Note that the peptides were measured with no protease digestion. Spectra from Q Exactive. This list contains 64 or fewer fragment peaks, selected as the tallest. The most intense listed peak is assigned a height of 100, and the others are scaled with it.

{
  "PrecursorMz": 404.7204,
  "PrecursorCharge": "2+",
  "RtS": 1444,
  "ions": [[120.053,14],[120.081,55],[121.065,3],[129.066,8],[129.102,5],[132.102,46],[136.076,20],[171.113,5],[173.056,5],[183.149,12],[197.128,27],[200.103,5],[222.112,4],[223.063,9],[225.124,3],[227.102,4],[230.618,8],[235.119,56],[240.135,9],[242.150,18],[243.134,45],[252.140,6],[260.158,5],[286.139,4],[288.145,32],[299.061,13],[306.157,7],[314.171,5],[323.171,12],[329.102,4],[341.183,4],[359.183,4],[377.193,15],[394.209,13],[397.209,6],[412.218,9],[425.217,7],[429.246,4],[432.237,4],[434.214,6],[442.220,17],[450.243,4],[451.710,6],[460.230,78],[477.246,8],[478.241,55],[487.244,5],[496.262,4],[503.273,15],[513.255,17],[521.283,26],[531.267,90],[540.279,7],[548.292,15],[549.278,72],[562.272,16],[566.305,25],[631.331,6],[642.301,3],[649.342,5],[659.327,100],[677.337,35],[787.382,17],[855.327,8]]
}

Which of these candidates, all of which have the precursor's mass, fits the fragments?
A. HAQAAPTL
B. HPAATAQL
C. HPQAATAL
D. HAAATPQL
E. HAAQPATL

Choice B, HPAATAQL. Totals of matched b and y ions: 2 for A, 8 for B, 4 for C, 4 for D and 2 for E.

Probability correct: 99%
Fragment assignments:
132.10: y1
260.16: y2
235.12: b2
306.16: b3
377.19: b4
478.24: b5
549.28: b6
677.34: b7
242.15: y2-H2O
243.13: y2-NH3
314.17: y3-NH3
288.15: b3-H2O
359.18: b4-H2O
460.23: b5-H2O
230.62: b5-H2O^2
531.27: b6-H2O
659.33: b7-H2O
450.24: a5
521.28: a6
649.34: a7
200.10: internal AQ
240.14: internal PAA
341.18: internal PAAT
412.22: internal PAATA
540.28: internal PAATAQ